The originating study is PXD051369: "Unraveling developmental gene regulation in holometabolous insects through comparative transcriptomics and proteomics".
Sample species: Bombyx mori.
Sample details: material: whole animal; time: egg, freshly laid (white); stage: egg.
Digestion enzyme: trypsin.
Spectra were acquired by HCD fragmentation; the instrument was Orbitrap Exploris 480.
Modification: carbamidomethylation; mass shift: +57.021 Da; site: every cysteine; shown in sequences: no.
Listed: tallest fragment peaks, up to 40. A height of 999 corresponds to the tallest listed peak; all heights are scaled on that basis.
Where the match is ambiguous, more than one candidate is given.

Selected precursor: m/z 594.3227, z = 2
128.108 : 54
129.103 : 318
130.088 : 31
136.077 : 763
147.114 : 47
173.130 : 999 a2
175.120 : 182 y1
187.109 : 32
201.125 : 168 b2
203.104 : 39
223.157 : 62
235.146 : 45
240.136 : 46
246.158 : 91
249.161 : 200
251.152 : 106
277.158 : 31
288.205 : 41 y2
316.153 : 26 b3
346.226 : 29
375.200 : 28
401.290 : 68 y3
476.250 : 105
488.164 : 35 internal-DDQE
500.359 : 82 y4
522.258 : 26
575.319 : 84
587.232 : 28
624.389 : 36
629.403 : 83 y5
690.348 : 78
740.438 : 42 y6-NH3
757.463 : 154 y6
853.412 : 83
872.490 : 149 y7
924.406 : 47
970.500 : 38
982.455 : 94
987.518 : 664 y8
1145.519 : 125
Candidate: TVDDQEVLIR (99%)
Modified residues: none
Elemental formula: C50H86N14O19
Monoisotopic mass: 1186.6194 Da
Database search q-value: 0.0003
Probable co-eluting peptide: YLTEKYEYDVTEAR, charge 3, m/z 593.96; its peaks: y2 at 246.158 | b2 at 277.158 | y3 at 375.200 | y4 at 476.250 | y5 at 575.319 | y6 at 690.348 | y7 at 853.412 | y8 at 982.455 | y9 at 1145.519